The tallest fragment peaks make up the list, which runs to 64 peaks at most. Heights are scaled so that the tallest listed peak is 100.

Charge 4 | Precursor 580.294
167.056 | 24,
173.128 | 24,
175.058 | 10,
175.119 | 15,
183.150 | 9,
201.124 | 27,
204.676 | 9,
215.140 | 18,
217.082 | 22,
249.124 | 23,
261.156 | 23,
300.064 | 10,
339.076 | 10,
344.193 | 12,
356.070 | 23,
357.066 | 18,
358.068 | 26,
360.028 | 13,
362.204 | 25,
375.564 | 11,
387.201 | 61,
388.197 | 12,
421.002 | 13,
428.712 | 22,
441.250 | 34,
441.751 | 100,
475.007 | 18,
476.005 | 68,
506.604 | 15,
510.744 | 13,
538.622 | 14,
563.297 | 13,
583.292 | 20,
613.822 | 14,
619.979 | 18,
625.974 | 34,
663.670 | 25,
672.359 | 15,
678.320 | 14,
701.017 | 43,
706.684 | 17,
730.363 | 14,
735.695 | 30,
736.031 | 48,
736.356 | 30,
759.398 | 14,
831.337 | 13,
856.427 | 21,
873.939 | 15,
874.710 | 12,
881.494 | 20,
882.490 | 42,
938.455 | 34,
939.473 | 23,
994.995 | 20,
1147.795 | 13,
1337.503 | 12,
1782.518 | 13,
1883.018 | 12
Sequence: LSEIENDYKLEKPKEDPDR [very strong]
Backbone bonds with an ion: 11 of 18
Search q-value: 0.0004
Neutral mass: 2317.147 Da
Order not fixed by the main ion series: N6-D7, Y8-K9, L10-K12, P13-K14, E15-D16, P17-D18
Assigned peaks:
175.119: y1
387.201: y3
856.427: y7
428.712: y7++
613.822: y10++
759.398: y12++
506.604: y12+++
873.939: y14++
938.455: y15++
625.974: y15+++
994.995: y16++
663.670: y16+++
706.684: y17+++
735.695: y18+++
201.124: b2
563.297: b14+++
173.128: a2
736.031: y18+++ 13C

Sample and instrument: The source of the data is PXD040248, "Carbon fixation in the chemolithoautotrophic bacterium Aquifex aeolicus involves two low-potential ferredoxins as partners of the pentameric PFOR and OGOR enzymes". Sample from Aquifex aeolicus. Experimental condition: strain: VF5; material: cells; medium: SME mineral medium with H2/CO2 and thiosulfate; time: late exponential phase; extract: soluble fraction. Peptides were produced with trypsin as the protease. The peptide ions were fragmented by HCD; the mass spectrometer was Q Exactive.